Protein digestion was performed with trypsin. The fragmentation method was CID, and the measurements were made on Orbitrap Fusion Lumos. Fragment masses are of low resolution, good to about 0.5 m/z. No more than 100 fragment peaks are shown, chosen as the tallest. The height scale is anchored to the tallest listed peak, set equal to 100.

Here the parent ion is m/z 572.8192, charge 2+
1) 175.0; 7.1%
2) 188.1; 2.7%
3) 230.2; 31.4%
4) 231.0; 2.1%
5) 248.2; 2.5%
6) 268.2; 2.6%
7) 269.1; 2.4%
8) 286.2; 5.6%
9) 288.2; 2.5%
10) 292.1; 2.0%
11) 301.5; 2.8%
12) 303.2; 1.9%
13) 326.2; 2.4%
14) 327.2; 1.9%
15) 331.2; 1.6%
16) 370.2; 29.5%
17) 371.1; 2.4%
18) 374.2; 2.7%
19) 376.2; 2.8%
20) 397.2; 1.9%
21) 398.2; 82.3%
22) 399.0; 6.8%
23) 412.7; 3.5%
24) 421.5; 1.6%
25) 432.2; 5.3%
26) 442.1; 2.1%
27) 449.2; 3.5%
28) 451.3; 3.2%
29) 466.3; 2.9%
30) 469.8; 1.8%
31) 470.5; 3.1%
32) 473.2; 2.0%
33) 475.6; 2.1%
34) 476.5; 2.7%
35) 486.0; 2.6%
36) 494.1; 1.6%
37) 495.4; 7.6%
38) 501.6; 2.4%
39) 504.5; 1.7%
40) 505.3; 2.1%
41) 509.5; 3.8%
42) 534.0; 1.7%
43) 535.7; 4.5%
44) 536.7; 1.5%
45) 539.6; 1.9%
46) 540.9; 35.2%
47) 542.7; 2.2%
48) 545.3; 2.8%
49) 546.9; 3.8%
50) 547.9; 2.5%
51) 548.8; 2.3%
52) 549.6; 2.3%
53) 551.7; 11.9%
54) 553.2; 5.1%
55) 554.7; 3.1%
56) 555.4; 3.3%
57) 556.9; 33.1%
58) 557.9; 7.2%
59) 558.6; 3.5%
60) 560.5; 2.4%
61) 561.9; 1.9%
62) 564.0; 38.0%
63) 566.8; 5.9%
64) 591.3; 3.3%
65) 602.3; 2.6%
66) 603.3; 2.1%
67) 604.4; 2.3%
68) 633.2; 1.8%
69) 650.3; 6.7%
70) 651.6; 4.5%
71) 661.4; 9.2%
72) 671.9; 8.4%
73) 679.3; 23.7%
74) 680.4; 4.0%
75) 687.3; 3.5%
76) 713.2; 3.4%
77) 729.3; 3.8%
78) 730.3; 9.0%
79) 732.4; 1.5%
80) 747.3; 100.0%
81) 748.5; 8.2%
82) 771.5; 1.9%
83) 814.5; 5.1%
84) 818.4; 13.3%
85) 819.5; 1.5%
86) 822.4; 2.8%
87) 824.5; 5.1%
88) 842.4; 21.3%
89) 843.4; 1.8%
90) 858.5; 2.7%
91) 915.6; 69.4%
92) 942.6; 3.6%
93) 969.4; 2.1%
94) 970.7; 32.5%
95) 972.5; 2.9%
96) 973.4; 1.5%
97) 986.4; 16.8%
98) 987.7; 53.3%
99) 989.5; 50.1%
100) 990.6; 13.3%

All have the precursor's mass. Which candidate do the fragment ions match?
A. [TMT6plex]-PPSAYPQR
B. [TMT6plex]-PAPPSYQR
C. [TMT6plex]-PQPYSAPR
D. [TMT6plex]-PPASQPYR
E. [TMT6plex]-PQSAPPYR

B. Counting the matched b and y ions gives 6 for A, 15 for B, 4 for C, 7 for D and 6 for E.

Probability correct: 99%
Ion assignments:
175.0 y1
370.2 a2
398.2 b2
399.0 b2 M+1
449.2 y3-NH3
466.3 y3
495.4 b3
553.2 y4
564.0 prec-H2O++
650.3 y5
661.4 b5-H2O
679.3 b5
680.4 b5 M+1
729.3 y6-H2O
730.3 y6-NH3
747.3 y6
748.5 y6 M+1
818.4 y7
819.5 y7 M+1
824.5 b6-H2O
842.4 b6
843.4 b6 M+1